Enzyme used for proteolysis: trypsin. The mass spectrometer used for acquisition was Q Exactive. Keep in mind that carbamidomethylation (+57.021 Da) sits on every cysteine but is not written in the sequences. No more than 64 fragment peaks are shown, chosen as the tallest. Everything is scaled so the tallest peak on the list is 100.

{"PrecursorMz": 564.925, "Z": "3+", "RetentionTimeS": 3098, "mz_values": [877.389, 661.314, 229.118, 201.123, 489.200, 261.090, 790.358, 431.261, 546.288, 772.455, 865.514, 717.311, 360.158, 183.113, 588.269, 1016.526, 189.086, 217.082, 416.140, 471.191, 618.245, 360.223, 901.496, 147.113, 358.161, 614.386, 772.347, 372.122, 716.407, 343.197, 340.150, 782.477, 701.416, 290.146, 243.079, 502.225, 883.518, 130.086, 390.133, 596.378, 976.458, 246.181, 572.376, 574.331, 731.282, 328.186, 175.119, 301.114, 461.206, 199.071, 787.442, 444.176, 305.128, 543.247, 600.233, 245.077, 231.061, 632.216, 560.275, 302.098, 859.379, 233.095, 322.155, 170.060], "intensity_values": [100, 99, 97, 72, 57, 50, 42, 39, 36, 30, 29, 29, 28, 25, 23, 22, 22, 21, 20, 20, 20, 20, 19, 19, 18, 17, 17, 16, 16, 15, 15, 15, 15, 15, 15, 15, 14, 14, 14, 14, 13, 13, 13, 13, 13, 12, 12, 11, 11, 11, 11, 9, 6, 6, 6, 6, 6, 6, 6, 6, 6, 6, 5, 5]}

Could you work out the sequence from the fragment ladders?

Neutral precursor mass: 1691.753 Da, from m/z 564.925 at charge 3+.

In the y series, reading runs from the C-terminus and begins at water plus a proton (19.018):
y1 147.113: +128.095 = K
y2 246.181: +99.068 = V
y3 360.223: +114.042 = N
y4 431.261: +71.038 = A
y5 546.288: +115.027 = D
y6 661.314: +115.026 = D
y7 790.358: +129.044 = E
y8 877.389: +87.031 = S
y9 976.458: +99.069 = V
From the last y ion up to MH+: 716.30 = a gap (residues unknown)

b ions read from the N-terminal end; the starting point is a proton (1.007):
b2 229.118: +228.111 = maybe D + L/I, or E + V, or M + P; order not shown
b3 360.158: +131.040 = M
b4 489.200: +129.042 = E
b5 588.269: +99.069 = V
b6 717.311: +129.042 = E

Sequence with mass gaps: [228.111]MEVEVSEDDANVK.

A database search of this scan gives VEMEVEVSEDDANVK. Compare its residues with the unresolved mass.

228.111: VE, 228.111 by calculation
The whole peptide comes to 1691.756 Da, against 1691.753 measured.

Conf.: almost certain, 99%
Matched peaks:
m/z 130.086: y1-NH3
m/z 147.113: y1
m/z 189.086: internal SE-CO
m/z 199.071: internal SE-H2O
m/z 201.123: a2
m/z 217.082: internal SE
m/z 229.118: b2
m/z 231.061: internal DD
m/z 233.095: internal EM-CO
m/z 243.079: internal EM-H2O
m/z 245.077: internal ED
m/z 246.181: y2
m/z 261.090: internal EM
m/z 301.114: internal DAN
m/z 302.098: internal DDA
m/z 322.155: y6-H2O++
m/z 328.186: internal VEV
m/z 340.150: internal EVE-H2O
m/z 343.197: y3-NH3
m/z 358.161: internal EVE
m/z 360.158: b3
m/z 360.223: y3
m/z 372.122: internal EME-H2O
m/z 390.133: internal EME
m/z 416.140: internal DDAN
m/z 431.261: y4
m/z 461.206: a4
m/z 471.191: b4-H2O
m/z 489.200: b4
m/z 546.288: y5
m/z 560.275: a5
m/z 588.269: b5
m/z 661.314: y6
m/z 717.311: b6
m/z 772.347: y7-H2O
m/z 790.358: y7
m/z 859.379: y8-H2O
m/z 877.389: y8
m/z 976.458: y9